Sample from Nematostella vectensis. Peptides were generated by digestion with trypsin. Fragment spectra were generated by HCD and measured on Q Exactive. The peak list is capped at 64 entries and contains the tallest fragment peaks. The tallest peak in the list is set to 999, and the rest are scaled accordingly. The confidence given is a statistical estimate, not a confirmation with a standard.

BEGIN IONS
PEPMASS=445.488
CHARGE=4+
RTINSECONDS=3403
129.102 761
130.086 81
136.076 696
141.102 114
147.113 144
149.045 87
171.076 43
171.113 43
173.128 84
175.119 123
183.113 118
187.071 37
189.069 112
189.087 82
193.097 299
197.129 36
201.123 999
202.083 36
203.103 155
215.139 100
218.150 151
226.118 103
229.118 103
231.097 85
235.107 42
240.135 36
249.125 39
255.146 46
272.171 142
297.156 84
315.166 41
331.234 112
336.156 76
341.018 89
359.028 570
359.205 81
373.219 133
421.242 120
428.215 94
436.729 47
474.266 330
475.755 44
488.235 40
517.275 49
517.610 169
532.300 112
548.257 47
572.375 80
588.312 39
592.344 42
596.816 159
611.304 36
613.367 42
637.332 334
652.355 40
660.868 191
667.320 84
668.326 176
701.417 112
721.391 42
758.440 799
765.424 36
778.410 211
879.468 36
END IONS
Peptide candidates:
1) DLTEKELANKYTTPR | 0.99
Explained intensity: 40%
Backbone bonds with an ion: 12 of 14
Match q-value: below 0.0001
Species: Nematostella vectensis
Order not shown by the fragments: D1-L2, T3-E4
Fragment annotation: [(136.076, "Imm-Y"), (175.119, "y1"), (201.123, "a2"), (229.118, "b2"), (255.146, "y2-NH3"), (272.171, "y2"), (373.219, "y3"), (428.215, "internal ELAN"), (474.266, "y4"), (475.755, "y8++"), (488.235, "internal TEKE"), (517.610, "y13+++"), (532.300, "y9++"), (588.312, "y10-NH3++"), (596.816, "y10++"), (637.332, "y5"), (652.355, "y11-NH3++"), (660.868, "y11++"), (765.424, "y6"), (879.468, "y7")]